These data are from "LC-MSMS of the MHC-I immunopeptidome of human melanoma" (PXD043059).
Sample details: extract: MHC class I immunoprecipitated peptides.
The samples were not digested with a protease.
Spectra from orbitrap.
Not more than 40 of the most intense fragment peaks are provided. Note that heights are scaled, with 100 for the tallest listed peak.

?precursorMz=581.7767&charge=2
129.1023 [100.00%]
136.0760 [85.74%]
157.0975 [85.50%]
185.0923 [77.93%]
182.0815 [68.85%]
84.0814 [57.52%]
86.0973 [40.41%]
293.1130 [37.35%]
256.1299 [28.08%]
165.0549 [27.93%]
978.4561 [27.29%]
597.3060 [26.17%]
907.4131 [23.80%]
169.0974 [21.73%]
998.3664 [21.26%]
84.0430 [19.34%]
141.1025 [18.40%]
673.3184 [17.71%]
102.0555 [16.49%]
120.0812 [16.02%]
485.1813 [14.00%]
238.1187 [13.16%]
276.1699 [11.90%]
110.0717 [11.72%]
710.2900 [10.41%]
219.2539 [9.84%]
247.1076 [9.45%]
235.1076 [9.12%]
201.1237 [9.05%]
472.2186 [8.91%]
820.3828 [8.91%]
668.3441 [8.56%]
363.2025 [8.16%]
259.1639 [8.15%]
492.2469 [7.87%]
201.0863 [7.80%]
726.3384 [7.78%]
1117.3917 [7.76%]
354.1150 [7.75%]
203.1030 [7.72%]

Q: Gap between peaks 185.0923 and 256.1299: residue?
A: Observed 71.0376, residue mass 71.0371, matched to alanine (A).

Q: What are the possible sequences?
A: SPASFKYAEY 99%

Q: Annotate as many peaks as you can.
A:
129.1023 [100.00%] ?
136.0760 [85.74%] immonium Y
157.0975 [85.50%] a2
185.0923 [77.93%] b2
182.0815 [68.85%] y1
84.0814 [57.52%] immonium K-NH3
86.0973 [40.41%] ?
293.1130 [37.35%] y2-H2O
256.1299 [28.08%] b3
165.0549 [27.93%] ?
978.4561 [27.29%] y8
597.3060 [26.17%] ?
907.4131 [23.80%] y7
169.0974 [21.73%] internal PA
998.3664 [21.26%] ?
84.0430 [19.34%] immonium E-H2O
141.1025 [18.40%] internal PA-CO
673.3184 [17.71%] y5
102.0555 [16.49%] immonium E
120.0812 [16.02%] immonium F
485.1813 [14.00%] ?
238.1187 [13.16%] b3-H2O
276.1699 [11.90%] internal FK
110.0717 [11.72%] ?
710.2900 [10.41%] ?
219.2539 [9.84%] ?
247.1076 [9.45%] ?
235.1076 [9.12%] internal SF
201.1237 [9.05%] ?
472.2186 [8.91%] b5-H2O
820.3828 [8.91%] y6
668.3441 [8.56%] ?
363.2025 [8.16%] internal SFK
259.1639 [8.15%] ?
492.2469 [7.87%] internal KYAE
201.0863 [7.80%] internal AE
726.3384 [7.78%] ?
1117.3917 [7.76%] ?
354.1150 [7.75%] ?
203.1030 [7.72%] ?